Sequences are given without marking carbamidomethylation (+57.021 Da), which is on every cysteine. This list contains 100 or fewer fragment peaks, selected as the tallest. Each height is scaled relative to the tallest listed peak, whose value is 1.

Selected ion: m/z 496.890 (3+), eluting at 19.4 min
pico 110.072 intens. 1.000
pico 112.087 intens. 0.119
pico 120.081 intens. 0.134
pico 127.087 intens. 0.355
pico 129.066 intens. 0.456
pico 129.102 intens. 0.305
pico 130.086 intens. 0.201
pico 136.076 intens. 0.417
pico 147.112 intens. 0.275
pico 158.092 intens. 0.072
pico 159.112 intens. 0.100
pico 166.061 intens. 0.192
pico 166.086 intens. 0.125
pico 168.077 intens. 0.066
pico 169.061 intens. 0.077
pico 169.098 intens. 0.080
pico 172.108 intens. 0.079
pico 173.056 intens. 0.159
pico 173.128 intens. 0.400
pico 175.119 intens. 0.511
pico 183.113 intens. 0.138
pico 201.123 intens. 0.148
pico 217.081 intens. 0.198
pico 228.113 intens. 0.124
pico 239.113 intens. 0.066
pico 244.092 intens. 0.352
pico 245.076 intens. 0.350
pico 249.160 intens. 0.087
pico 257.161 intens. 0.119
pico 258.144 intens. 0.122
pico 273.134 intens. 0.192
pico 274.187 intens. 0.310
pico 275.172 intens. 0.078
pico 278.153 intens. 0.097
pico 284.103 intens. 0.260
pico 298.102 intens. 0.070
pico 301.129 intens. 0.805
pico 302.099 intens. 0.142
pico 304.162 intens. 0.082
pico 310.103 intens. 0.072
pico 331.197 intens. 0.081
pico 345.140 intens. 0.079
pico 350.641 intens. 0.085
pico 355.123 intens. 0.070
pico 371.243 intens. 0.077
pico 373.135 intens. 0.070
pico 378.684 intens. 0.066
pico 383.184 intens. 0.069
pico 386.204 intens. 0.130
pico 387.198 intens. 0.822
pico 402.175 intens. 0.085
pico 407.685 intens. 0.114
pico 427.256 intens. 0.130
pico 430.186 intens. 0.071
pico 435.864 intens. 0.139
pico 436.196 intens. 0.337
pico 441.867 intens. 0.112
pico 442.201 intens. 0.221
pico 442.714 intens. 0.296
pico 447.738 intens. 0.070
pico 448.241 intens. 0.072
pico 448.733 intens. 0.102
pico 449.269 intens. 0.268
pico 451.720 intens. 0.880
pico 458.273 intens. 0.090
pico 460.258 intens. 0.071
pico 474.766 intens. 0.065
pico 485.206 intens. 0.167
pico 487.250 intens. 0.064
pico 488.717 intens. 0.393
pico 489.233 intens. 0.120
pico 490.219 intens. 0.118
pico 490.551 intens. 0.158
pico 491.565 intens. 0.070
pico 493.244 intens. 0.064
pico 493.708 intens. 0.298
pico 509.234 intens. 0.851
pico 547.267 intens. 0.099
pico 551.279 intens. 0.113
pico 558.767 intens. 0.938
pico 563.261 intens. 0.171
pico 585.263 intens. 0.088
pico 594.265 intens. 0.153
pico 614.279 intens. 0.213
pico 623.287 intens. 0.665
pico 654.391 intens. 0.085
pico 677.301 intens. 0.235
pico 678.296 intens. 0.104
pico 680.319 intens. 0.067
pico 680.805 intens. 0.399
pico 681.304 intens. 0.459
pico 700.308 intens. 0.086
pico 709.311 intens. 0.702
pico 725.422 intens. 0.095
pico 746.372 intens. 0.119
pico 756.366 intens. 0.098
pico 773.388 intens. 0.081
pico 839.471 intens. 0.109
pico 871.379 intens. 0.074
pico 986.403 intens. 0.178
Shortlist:
- AGDEVDEPSERER | 99%
PTMs: none
Chemical formula: C58H93N19O27
Calculated monoisotopic mass: 1487.6488 Da
Explained intensity: 40%
Bonds covered: 10 of 12
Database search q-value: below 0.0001
Neutral mass: 1487.648 Da
Identified fragments: 175.119: y1 | 304.162: y2 | 460.258: y3 | 773.388: y6 | 387.198: y6++ | 451.720: y7++ | 509.234: y8++ | 558.767: y9++ | 623.287: y10++ | 680.805: y11++ | 709.311: y12++ | 129.066: b2 | 244.092: b3 | 373.135: b4 | 158.092: y1-NH3 | 756.366: y6-NH3 | 378.684: y6-NH3++ | 442.714: y7-H2O++ | 614.279: y10-H2O++ | 700.308: y12-H2O++ | 355.123: b4-H2O | 345.140: a4 | 302.099: int. GDE | 112.087: R-NH3 immonium | 681.304: y11++ iso1

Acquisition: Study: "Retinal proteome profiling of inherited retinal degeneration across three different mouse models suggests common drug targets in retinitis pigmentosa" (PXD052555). Origin (species): Mus musculus. Sample details: material: retina; genotype: Pde6b rd10 homozygous; health: retinitis pigmentosa model; time: postnatal day 38; setting: dark rearing to postnatal day 28, then cyclic light rearing for 9 days; sex: male. The protease used was trypsin. MS/MS on Q Exactive, fragmentation by HCD.